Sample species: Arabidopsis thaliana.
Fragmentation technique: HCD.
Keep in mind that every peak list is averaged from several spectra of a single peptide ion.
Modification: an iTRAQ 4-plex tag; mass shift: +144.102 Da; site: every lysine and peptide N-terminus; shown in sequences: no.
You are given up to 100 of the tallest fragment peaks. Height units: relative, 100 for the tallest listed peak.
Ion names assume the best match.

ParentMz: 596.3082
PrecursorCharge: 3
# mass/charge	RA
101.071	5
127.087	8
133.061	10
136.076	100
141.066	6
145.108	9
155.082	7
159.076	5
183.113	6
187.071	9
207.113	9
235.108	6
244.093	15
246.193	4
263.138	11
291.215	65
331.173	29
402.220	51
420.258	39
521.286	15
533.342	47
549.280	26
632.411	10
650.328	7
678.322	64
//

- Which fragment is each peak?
  291.215 -> y1, 420.258 -> y2, 533.342 -> y3, 632.411 -> y4, 331.173 -> b2, 549.280 -> b4, 678.322 -> b5, 521.286 -> a4, 650.328 -> a5, 159.076 -> int. DA-28, 187.071 -> int. DA, 207.113 -> int. YA-28, 235.108 -> int. YA, 244.093 -> int. DQ, 101.071 -> immonium Q, 136.076 -> immonium Y, 145.108 -> whole tag

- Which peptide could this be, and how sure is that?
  {"ADAFEYADQVLEK": "99%"}

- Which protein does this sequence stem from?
  UPF0603 protein At1g54780, chloroplastic (At1g54780, Q9ZVL6), residues 142 to 154.

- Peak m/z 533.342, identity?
  m/z 533.342: y3, the last 3 residues (LEK), charge 1+.

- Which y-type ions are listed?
  y1, y2, y3 and y4.

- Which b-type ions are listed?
  b2, b4 and b5.